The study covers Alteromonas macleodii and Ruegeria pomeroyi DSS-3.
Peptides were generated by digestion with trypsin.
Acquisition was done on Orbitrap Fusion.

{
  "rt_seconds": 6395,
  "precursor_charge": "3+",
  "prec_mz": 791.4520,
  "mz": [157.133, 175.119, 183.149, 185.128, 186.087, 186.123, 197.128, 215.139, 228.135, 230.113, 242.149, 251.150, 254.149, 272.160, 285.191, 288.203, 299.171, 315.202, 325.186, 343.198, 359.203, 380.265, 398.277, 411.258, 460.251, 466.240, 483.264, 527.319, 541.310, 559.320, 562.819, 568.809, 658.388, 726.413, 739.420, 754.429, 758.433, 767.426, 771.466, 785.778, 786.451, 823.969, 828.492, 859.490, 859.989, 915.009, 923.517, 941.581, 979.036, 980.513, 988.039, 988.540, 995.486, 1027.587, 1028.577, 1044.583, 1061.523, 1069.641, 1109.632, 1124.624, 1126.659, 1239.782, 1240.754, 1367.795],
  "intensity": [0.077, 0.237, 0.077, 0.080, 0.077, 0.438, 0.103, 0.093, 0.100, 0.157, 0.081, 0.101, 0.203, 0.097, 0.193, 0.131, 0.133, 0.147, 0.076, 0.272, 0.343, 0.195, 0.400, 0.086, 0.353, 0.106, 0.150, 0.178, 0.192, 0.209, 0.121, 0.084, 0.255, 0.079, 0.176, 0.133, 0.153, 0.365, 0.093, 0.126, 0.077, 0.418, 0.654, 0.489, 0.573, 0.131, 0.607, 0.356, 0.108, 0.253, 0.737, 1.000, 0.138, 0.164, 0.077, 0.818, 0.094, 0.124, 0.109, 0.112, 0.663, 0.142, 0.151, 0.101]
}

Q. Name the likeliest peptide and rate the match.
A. VGKLEQALGQVLRPESLAPGPGR (0.99)

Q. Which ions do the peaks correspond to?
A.
- 157.133: internal AL-CO
- 175.119: y1
- 185.128: internal AL
- 186.087: internal GQ
- 186.123: internal GK
- 228.135: internal QV
- 242.149: internal ALG
- 254.149: internal SLA-H2O
- 272.160: internal SLA
- 285.191: b3
- 299.171: internal LGQ
- 380.265: b4-H2O
- 398.277: b4
- 466.240: y5-NH3
- 483.264: y5
- 527.319: b5
- 568.809: y11^2
- 726.413: b7
- 739.420: y21^3
- 758.433: y22^3
- 767.426: y15^2
- 785.778: parent-NH3^3
- 823.969: y16^2
- 859.490: y17^2
- 859.989: y17^2+i
- 915.009: y18-NH3^2
- 923.517: y18^2
- 979.036: y19-H2O^2
- 980.513: y10
- 988.039: y19^2
- 988.540: y19^2+i
- 1044.583: y20^2